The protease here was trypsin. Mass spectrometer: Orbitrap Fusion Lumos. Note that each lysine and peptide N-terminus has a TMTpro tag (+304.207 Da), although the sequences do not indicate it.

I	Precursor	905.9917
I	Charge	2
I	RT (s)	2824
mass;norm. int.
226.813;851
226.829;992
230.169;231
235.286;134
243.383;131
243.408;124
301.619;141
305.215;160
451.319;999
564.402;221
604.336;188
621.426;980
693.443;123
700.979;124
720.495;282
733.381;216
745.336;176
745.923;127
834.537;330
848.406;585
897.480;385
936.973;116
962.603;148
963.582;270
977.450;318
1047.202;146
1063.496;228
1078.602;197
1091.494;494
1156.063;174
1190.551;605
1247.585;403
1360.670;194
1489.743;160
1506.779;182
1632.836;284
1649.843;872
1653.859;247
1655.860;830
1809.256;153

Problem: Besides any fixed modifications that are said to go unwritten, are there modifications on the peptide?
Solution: Yes, the following: deamidation on Q6.

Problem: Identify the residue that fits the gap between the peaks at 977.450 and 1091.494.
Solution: Observed 114.044, residue mass 114.043, matched to asparagine (N).

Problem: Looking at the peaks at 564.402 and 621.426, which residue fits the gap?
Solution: That is a gap of 57.024, so it matches glycine (G) (residue mass 57.021).

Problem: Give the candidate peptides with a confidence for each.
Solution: GQNEDQ(deam)NVGIK - 99%

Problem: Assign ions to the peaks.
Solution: tag ion (305.215), y1 (451.319), y2 (564.402), b3 (604.336), y3 (621.426), y4 (720.495), b4 (733.381), y5 (834.537), b5 (848.406), p-NH3++ (897.480), y6 (963.582), b6 (977.450), a7 (1063.496), y7 (1078.602), b7 (1091.494), b8 (1190.551), b9 (1247.585), b10 (1360.670)

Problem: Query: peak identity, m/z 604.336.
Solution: m/z 604.336 is b3: the first 3 residues (GQN), charge 1+.

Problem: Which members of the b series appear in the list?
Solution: b3, b4, b5, b6, b7, b8, b9 and b10.